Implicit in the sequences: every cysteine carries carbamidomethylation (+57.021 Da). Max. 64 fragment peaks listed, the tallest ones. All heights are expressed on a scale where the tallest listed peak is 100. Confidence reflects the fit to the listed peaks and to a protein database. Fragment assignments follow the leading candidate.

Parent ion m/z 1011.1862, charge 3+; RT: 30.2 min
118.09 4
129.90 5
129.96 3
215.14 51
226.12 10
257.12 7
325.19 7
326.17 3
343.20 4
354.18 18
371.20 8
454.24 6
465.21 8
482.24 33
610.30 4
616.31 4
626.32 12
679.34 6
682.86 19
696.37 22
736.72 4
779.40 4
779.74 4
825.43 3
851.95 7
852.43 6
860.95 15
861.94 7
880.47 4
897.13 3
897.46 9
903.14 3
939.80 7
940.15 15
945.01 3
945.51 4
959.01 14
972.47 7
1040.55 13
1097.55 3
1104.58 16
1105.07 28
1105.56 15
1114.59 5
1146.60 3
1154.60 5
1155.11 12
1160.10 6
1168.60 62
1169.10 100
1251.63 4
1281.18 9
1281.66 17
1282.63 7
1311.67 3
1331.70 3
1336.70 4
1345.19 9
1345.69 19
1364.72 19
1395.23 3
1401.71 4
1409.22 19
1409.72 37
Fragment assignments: 118.09 y1 +V, 215.14 y2 +P, 343.20 y3 +Q, 696.37 y6 +PQQ, 1311.67 y11, 880.47 b7, 1114.59 b9 +PH, 1251.63 b10 +H, 626.32 b10^2+, 1364.72 b11 +I, 682.86 b11^2+, 825.43 b14^2+ +PTS, 860.95 b15^2+ +A, 959.01 b17^2+ +PV, 1040.55 b18^2+ +Y, 1104.58 b19^2+ +Q, 1168.60 b20^2+ +Q, 1345.19 b23^2+ +PQQ, 1409.22 b24^2+ +Q, 325.19 y3-H2O, 326.17 y3-NH3, 679.34 y6-NH3, 1097.55 b9-NH3, 851.95 b15-H2O^2+, 852.43 b15-NH3^2+, 1160.10 b20-NH3^2+, 226.12 int QP, 257.12 int QQ, 354.18 int QQP, 482.24 int QQQP, 616.31 int PVYQQ, 1105.07 b19^2+ 13C, 1169.10 b20^2+ 13C, 1345.69 b23^2+ 13C, 1409.72 b24^2+ 13C
Leading candidate: RPLEQQQPHHIPTSAPVYQQPQQQPV
Certainty: 0.99
Molecular formula: C134H207N41O40 | Monoisotopic mass: 3030.5424 Da | Matched intensity: 76% | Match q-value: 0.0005 | Protein's organism: Homo sapiens | Observed mass: 3030.537 Da | Cleavage: one end was not made by the enzyme

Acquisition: The material is from Homo sapiens. The sample: material: colon biopsy tissue; clinical group: severe ulcerative colitis; treatment: none (no infliximab history). The peptides result from digestion with trypsin. Instrument and fragmentation method: Orbitrap Exploris 480, HCD.